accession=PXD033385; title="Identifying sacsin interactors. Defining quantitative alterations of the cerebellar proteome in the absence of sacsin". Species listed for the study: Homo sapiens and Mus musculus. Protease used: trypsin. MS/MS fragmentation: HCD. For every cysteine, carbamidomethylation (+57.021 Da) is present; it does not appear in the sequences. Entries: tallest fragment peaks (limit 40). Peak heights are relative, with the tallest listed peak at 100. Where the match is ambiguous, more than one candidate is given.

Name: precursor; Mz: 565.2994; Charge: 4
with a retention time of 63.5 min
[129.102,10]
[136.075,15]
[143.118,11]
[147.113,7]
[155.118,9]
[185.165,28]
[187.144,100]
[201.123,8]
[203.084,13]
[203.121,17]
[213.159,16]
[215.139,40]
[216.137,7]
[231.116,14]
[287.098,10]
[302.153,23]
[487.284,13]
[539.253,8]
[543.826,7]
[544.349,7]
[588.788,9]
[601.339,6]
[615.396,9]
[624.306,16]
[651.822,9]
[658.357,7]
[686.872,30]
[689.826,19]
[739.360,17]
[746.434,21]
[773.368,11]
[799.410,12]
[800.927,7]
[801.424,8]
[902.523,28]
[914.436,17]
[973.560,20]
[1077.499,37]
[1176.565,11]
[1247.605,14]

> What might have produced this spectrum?
VIESTQDLGNDLAGVMALQRK (0.99)

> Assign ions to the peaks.
129.10,y1-H2O
147.11,y1
185.17,a2
213.16,b2
216.14,y3++
287.10,int. GND
302.15,int. VMA
487.28,y9++
543.83,y10++
601.34,y11++
615.40,y5
658.36,y12++
686.87,y13++
746.43,y6
773.37,b7
800.93,y15++
801.42,y15++ isotope
902.52,y8
973.56,y9
Another precursor seems to contribute: TLVMAVYDFDRFSK (3+, m/z 564.62): b2 215.14, y6 799.41, y7 914.44, y8 1077.50, y9 1176.57, y10 1247.61